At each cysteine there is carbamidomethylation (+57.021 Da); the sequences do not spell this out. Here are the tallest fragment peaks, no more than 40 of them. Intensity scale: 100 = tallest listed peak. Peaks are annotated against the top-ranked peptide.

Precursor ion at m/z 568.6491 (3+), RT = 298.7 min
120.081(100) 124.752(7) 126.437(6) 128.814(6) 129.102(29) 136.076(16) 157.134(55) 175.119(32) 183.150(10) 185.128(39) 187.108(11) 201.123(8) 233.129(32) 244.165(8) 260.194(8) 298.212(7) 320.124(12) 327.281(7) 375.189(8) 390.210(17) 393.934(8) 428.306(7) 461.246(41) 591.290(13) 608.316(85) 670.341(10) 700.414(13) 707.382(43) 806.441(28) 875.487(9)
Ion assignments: 120.081 [immonium F]; 157.134 [a2]; 175.119 [y1]; 185.128 [b2]; 201.123 [internal SL]; 375.189 [internal SSLS]; 390.210 [y3]; 461.246 [y4]; 591.290 [y5-NH3]; 608.316 [y5]; 670.341 [b7-H2O]; 707.382 [y6]
Shortlist: {"ALESSLSPIVVFATNR": "strong"}
Mods: none | Explained intensity: 67% | Bond coverage: 6 of 15 | Observed mass: 1702.925 Da

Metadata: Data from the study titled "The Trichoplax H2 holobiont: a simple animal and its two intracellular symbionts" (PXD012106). Biological source: Trichoplax sp. H2. Metaproteomics of whole Trichoplax H2 animals hosting two intracellular bacterial symbionts. Pooled samples of 10 or 30 individuals were analysed to characterise symbiont physiology. No experimental contrast between conditions is designed. Sample conditions: material: whole animals. The peptides come from proteins digested with trypsin. Acquisition details: instrument Q Exactive, fragmentation HCD.